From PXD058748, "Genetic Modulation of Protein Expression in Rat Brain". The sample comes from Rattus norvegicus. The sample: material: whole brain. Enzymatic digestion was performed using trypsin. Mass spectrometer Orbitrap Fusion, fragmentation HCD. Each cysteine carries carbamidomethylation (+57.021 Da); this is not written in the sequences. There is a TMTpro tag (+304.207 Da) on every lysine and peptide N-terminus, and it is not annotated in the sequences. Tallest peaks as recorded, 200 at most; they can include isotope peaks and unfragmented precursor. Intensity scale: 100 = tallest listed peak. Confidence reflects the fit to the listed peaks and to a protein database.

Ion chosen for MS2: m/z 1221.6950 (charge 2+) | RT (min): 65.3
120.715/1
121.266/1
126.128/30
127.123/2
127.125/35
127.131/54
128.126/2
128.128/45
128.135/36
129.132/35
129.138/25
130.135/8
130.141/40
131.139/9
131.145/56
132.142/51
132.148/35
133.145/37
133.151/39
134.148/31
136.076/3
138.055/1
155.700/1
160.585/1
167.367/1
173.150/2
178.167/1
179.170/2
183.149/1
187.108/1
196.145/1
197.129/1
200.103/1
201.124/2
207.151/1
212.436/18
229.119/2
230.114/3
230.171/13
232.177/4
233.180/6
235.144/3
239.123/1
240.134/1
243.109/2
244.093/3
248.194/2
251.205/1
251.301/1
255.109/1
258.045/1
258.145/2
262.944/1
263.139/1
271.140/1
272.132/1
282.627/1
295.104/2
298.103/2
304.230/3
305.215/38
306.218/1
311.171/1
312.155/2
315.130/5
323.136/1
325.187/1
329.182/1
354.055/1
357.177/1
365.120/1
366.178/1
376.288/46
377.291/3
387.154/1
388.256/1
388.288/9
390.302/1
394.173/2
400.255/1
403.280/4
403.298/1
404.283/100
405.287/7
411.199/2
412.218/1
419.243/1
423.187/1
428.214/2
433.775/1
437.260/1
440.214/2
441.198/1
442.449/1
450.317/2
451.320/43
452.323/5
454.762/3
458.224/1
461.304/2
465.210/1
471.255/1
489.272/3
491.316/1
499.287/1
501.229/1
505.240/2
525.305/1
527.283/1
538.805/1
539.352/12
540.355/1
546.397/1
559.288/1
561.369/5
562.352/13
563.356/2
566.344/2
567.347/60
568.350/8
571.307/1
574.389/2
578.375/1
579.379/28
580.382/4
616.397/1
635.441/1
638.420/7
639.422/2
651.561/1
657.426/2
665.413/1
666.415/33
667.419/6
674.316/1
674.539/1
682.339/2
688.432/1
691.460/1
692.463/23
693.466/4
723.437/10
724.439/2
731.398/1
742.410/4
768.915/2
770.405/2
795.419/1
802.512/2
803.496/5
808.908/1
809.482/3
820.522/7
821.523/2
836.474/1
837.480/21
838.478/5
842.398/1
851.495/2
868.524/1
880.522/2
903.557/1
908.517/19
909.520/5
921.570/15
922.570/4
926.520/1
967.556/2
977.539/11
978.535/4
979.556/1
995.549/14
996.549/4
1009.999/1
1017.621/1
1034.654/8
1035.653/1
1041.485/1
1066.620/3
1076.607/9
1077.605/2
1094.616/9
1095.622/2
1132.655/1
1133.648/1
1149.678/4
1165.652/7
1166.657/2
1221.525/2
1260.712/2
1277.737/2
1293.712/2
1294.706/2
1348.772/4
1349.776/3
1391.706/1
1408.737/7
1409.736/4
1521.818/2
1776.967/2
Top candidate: VYVGNASVAQDITQLQK
ID confidence: almost certain, 99%
Other contenders: none
Mods: only the fixed ones
Molecular formula: C96[13C]14H182N24[15N]4O33
Calculated monoisotopic mass: 2441.3775 Da
Bond coverage: 16 of 16
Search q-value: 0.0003
Protein match: Dual specificity protein phosphatase (Dusp3, A0ABK0LDS2)
Order not fixed by the main ion series: none
Peaks accounted for: reporter ion (126.128) | reporter ion (127.123) | reporter ion (127.125) | reporter ion (127.131) | reporter ion (128.126) | reporter ion (128.128) | reporter ion (128.135) | reporter ion (129.132) | reporter ion (129.138) | reporter ion (130.135) | reporter ion (130.141) | reporter ion (131.139) | reporter ion (131.145) | reporter ion (132.142) | reporter ion (132.148) | reporter ion (133.145) | reporter ion (133.151) | reporter ion (134.148) | imm Y (136.076) | int. SV (187.108) | int. AQ (200.103) | int. DI-CO (201.124) | int. DI (229.119) | int. TQ (230.114) | int. YV-CO (235.144) | int. ASV-H2O (240.134) | int. GNA (243.109) | int. QD (244.093) | int. ASV (258.145) | int. YV (263.139) | int. VGN (271.140) | intact tag (305.215) | intact tag isotope (306.218) | int. AQD (315.130) | int. ASVA (329.182) | int. QDI (357.177) | a1 (376.288) | a1 isotope (377.291) | b1 (404.283) | b1 isotope (405.287) | int. AQDI (428.214) | y1 (451.320) | y1 isotope (452.323) | int. QDIT (458.224) | int. TQLQ (471.255) | a2 (539.352) | a2 isotope (540.355) | y2-H2O (561.369) | y2-NH3 (562.352) | y2-NH3 isotope (563.356) | b2 (567.347) | b2 isotope (568.350) | y2 (579.379) | y2 isotope (580.382) | a3 (638.420) | a3 isotope (639.422) | b3 (666.415) | b3 isotope (667.419) | y3 (692.463) | y3 isotope (693.466) | b4 (723.437) | b4 isotope (724.439) | y4-H2O (802.512) | y4-NH3 (803.496) | a5 (809.482) | y4 (820.522) | y4 isotope (821.523) | b5 (837.480) | b5 isotope (838.478) | a6 (880.522) | y5-H2O (903.557) | b6 (908.517) | b6 isotope (909.520) | y5 (921.570) | y5 isotope (922.570) | a7 (967.556) | b7-H2O (977.539) | b7-H2O isotope (978.535) | b7 (995.549) | b7 isotope (996.549) | y6-NH3 (1017.621) | y6 (1034.654) | y6 isotope (1035.653) | a8 (1066.620) | b8-H2O (1076.607) | b8-H2O isotope (1077.605) | b8 (1094.616) | b8 isotope (1095.622) | y7-NH3 (1132.655) | y7 (1149.678) | b9 (1165.652) | b9 isotope (1166.657) | y8-NH3 (1260.712) | y8 (1277.737) | b10 (1293.712) | b10 isotope (1294.706) | y9 (1348.772) | y9 isotope (1349.776) | b11-NH3 (1391.706) | b11 (1408.737) | b11 isotope (1409.736) | b12 (1521.818) | y14 (1776.967)